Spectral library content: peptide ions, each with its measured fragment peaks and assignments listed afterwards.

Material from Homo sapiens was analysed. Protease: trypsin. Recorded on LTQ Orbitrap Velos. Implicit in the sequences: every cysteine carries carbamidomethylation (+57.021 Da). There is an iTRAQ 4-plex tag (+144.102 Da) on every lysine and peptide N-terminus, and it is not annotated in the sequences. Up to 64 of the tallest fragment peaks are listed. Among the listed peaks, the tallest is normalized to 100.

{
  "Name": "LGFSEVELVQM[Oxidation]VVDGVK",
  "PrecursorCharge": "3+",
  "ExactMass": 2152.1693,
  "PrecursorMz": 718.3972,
  "ms2": {"291.215": [100.0, "y1"], "906.469": [97.0, "b7"], "447.305": [84.9, "y3"], "661.402": [60.9, "y5"], "562.332": [52.8, "y4"], "711.422": 51.7, "444.513": 44.4, "678.358": [43.3, "b5"], "429.089": 40.3, "444.260": 40.1, "777.428": [37.0, "b6"], "551.790": 36.0, "685.401": 35.7, "1019.553": [32.5, "b8"], "657.456": 27.4, "697.360": 26.6, "510.278": 23.7, "760.470": [23.2, "y6"], "560.794": 23.0, "617.340": 22.7, "767.961": 17.5, "501.266": 17.2, "608.333": 16.9, "509.277": [16.7, "y8-H2O^2"], "738.405": 14.4, "259.076": 14.2, "614.364": 14.2, "543.287": 13.7, "453.738": 13.5, "419.274": 13.3, "243.136": [13.2, "int EL"], "542.786": 12.6, "559.815": 12.4, "402.246": 12.3, "145.107": 11.5, "798.486": 10.9, "276.102": [10.8, "int QM[Oxidation]"], "765.391": 10.7, "703.406": 10.7, "462.285": [10.5, "b3"], "811.411": 10.5, "738.897": 10.5, "228.134": [10.4, "int VQ"], "175.119": 10.2, "774.427": 10.0, "665.364": 9.7, "375.170": [9.5, "int VQM[Oxidation]"], "219.116": 9.3, "843.507": [9.2, "y7-CH4SO"], "163.119": 9.0, "444.437": 8.9, "390.283": [8.7, "y2"], "962.544": 8.6, "905.035": 8.6, "102.055": [8.3, "immonium E"], "486.306": 8.2, "195.076": 8.2, "673.880": 8.1, "358.142": 8.1, "663.396": 7.8, "688.344": 7.7, "110.071": 7.7, "825.016": 7.5, "560.327": 7.3}
}
Confidence: very strong

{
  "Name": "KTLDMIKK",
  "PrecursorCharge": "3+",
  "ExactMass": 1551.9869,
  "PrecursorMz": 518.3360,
  "ms2": {"404.274": [100.0, "y4^2"], "704.953": 75.5, "746.468": [47.8, "b4"], "373.737": [28.7, "b4^2"], "291.216": [19.3, "y1"], "563.414": [18.3, "y2"], "595.352": 16.1, "663.437": 13.0, "704.454": 9.7, "807.540": [9.4, "y4"], "640.906": 9.2, "568.853": [9.1, "y7^2"], "145.109": [8.3, "intact tag"], "512.335": [7.4, "prec-H2O^3"], "566.298": 7.2, "505.257": 7.1, "703.952": 6.8, "1264.794": 6.7, "403.773": 6.3, "338.753": [6.2, "y3^2"], "631.900": [5.8, "b7^2"], "419.312": 5.8, "282.210": [5.7, "y2^2"], "403.272": 5.6, "163.119": 5.6, "676.499": [5.6, "y3"], "439.258": [5.4, "b5^2"], "695.948": 5.0, "360.219": 5.0, "716.414": 4.9, "602.365": 4.8, "453.248": 4.3, "461.787": [4.0, "y5^2"], "444.427": 4.0, "406.188": 3.9, "877.510": [3.9, "b5"], "631.445": [3.9, "b3"], "503.663": 3.9, "302.226": 3.6, "175.119": 3.6, "377.868": 3.3, "922.566": [3.2, "y5"], "397.235": 3.2, "470.304": 3.2, "228.184": 3.2, "417.308": [3.1, "b1"], "445.786": 3.0, "199.109": 2.9, "651.895": 2.9, "102.055": 2.8, "604.322": 2.8, "744.465": 2.7, "632.393": 2.6, "110.072": 2.5, "133.044": 2.4, "1136.702": [2.4, "y7"], "719.433": 2.2, "447.745": 2.2, "259.681": [2.2, "b2^2"], "892.590": 2.2, "433.748": 2.1, "120.081": 2.1, "682.938": 2.1, "535.342": 2.0}
}
Confidence: very strong